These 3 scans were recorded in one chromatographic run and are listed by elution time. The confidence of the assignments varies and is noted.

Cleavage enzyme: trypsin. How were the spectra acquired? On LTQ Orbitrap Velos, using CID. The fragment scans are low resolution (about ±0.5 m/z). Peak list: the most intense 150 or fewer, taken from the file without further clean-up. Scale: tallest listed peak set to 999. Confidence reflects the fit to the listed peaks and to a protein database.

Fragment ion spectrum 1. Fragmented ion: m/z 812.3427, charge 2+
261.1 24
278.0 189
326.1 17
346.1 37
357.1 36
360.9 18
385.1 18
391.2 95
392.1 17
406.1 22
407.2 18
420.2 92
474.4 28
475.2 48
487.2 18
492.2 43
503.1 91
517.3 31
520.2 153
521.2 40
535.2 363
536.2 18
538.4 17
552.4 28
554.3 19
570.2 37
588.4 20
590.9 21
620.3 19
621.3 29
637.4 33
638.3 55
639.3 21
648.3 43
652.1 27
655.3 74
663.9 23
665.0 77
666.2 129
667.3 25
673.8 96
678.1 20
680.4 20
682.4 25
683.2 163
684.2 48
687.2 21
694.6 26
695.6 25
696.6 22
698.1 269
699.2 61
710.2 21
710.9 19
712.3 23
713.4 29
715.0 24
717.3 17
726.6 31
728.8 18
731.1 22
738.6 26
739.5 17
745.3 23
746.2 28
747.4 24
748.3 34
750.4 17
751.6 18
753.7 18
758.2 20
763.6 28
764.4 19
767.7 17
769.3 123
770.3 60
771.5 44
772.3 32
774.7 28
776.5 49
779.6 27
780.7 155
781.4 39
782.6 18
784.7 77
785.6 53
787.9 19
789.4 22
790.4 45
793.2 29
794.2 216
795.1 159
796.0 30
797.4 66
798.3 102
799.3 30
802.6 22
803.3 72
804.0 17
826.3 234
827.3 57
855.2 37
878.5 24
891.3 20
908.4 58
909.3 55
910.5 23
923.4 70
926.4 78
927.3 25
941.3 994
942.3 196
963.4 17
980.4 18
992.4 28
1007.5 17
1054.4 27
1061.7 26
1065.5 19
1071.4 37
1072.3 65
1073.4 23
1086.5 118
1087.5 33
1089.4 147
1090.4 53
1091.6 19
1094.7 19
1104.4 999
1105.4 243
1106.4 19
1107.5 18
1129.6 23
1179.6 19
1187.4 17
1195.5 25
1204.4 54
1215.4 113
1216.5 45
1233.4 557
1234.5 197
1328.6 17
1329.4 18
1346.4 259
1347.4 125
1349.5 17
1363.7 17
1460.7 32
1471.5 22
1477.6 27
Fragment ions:
- 1104.4: y10
- 941.3: y9
- 1233.4: y11
- 535.2: y5
- 698.1: y6
- 1346.4: y12
- 1105.4: y10 isotope
- 826.3: y8
- 1234.5: y11 isotope
- 942.3: y9 isotope
- 278.0: b2
- 683.2: b5
- 520.2: b4
- 1089.4: b9
- 666.2: b5-NH3
- 1347.4: y12 isotope
- 769.3: y7
- 1215.4: y11-H2O
- 798.3: b6
- 673.8: y12++
- 391.2: b3
- 420.2: y4
- 503.1: b4-NH3
- 926.4: b8
- 655.3: a5
- 923.4: y9-H2O
- 1072.3: b9-NH3
- 699.2: y6 isotope
- 908.4: b8-H2O
- 1204.4: b10
- 1090.4: b9 isotope
- 684.2: b5 isotope
- 492.2: a4
- 521.2: b4 isotope
- 346.1: y3-NH3
- 855.2: b7
- 1071.4: b9-H2O
- 799.3: b6 isotope
- 1477.6: b13
- 927.3: b8 isotope
- 667.3: b5-NH3 isotope
- 1073.4: b9-NH3 isotope
- 536.2: y5 isotope
- 392.1: b3 isotope
Leading candidate: YNIEYN(+0.98)GAYN(+0.98)GSEK
Probability correct: 98%
Close rivals: -
Explained intensity: 66% | Measured neutral mass: 1622.671 Da

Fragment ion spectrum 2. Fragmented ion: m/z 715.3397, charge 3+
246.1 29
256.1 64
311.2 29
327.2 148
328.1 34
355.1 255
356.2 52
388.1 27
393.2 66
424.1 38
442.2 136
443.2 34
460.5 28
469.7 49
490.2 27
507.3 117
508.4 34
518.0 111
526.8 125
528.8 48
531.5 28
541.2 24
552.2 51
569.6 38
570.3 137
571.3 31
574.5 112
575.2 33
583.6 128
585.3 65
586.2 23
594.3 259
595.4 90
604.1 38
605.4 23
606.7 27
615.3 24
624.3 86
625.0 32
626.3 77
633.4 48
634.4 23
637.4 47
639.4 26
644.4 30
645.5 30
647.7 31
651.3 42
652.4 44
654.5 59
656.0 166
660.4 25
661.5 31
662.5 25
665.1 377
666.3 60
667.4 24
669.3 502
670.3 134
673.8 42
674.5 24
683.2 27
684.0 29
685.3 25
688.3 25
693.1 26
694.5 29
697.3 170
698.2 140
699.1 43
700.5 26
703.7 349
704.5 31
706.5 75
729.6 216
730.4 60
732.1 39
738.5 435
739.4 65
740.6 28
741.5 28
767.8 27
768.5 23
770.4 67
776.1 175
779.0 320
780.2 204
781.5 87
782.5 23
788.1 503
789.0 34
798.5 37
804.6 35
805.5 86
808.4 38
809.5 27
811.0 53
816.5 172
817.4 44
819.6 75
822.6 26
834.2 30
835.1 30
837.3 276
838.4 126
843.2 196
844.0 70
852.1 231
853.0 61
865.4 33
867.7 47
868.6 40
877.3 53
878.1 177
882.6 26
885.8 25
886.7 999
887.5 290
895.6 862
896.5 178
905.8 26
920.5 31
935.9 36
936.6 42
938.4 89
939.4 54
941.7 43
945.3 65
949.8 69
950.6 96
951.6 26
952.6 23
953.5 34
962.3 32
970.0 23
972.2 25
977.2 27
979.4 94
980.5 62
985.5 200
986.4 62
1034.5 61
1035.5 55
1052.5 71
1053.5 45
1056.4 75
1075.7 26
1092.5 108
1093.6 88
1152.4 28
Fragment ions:
- 895.6: y16++
- 788.1: y14++
- 669.3: b7
- 738.5: y13++
- 665.1: y12++ or y6
- 779.0: y14-H2O++
- 837.3: y8
- 594.3: y5
- 355.1: b4
- 852.1: y15++
- 985.5: b19++
- 776.1: b15++
- 816.5: b8
- 327.2: a4
- 570.3: b6
- 442.2: b5
- 670.3: b7 isotope
- 583.6: y11++
- 838.4: y8 isotope
- 526.8: y10++
- 507.3: y4
- 1092.5: b10
- 979.4: b9
- 595.4: y5 isotope
- 938.4: y9
- 1093.6: b10 isotope
- 1052.5: y10
- 393.2: y3
- 256.1: b3
- 980.5: b9 isotope
- 939.4: y9 isotope
- 356.2: b4 isotope
- 1053.5: y10 isotope
- 817.4: b8 isotope
- 508.4: y4 isotope
- 443.2: b5 isotope
- 571.3: b6 isotope
- 246.1: y2
Leading candidate: TN(-17.03)GVSQVFYLNTGDASNFAR
Probability correct: 70%
Close rivals: something else (30%)
Measured neutral mass: 2142.997 Da

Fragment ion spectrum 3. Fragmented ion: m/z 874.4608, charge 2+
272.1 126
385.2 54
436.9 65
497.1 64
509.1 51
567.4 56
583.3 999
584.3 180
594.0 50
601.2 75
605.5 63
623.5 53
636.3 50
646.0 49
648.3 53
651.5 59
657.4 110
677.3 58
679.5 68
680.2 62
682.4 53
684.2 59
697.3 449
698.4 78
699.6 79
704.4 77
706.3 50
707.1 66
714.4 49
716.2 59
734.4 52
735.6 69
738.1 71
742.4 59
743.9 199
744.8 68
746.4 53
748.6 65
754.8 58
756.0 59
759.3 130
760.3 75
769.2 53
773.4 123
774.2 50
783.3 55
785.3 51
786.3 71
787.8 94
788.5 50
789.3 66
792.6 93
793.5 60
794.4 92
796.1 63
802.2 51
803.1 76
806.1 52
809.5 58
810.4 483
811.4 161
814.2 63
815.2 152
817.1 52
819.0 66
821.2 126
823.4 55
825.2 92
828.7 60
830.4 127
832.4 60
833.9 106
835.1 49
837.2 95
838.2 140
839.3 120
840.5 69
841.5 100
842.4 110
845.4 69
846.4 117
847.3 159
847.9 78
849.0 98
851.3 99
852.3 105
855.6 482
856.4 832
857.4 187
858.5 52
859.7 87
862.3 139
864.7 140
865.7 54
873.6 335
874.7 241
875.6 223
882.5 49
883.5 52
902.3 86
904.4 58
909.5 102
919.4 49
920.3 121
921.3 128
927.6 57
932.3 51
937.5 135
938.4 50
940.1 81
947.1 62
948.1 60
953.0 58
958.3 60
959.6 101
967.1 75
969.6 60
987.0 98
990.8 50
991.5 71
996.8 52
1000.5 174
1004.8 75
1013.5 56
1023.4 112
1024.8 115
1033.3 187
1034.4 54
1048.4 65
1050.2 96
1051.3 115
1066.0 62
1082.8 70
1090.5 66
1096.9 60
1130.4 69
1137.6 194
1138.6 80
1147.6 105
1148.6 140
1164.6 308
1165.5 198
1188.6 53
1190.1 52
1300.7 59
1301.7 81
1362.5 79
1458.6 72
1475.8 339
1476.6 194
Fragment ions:
- 583.3: y5
- 810.4: y7
- 697.3: y6
- 584.3: y5 isotope
- 811.4: y7 isotope
- 921.3: b7-NH3
- 272.1: y2
- 920.3: b7-H2O
- 839.3: b6
- 1051.3: b8
- 1023.4: y9
- 909.5: y8
- 1301.7: y11
- 698.4: y6 isotope
- 1458.6: b12-H2O
- 840.5: b6 isotope
- 385.2: y3
- 938.4: b7
Leading candidate: FIWYN(+0.98)NVINPTLPR
Probability correct: 45%
Close rivals: FIWYNN(+0.98)VINPTLPR (45%)
The fragments leave the site open.
Measured neutral mass: 1746.907 Da